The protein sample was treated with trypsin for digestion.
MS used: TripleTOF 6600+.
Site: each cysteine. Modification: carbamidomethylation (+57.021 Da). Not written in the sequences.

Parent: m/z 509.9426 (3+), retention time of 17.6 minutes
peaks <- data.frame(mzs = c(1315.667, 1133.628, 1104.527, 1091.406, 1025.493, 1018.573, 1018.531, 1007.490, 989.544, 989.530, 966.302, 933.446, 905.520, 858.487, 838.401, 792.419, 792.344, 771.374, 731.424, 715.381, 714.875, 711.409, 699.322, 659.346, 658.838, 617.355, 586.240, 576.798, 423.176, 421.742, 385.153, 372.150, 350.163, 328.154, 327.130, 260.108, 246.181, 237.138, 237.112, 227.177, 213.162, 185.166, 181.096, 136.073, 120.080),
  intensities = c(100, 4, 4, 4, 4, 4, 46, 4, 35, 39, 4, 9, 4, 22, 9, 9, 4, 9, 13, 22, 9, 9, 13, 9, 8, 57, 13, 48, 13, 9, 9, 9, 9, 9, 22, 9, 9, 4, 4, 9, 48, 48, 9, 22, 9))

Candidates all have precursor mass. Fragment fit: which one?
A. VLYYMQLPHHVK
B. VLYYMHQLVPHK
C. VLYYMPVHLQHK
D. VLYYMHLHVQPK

(A)
Tally of matched b and y ions: 8 for A, 6 for B, 6 for C and 6 for D.

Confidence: 99%
Matched peaks:
136.073: Y immonium
185.166: a2
213.162: b2
246.181: y2
260.108: internal-MQ
327.130: internal-YY
576.798: y9²⁺
617.355: y5
714.875: y11²⁺
858.487: y7
989.530: y8
1315.667: y10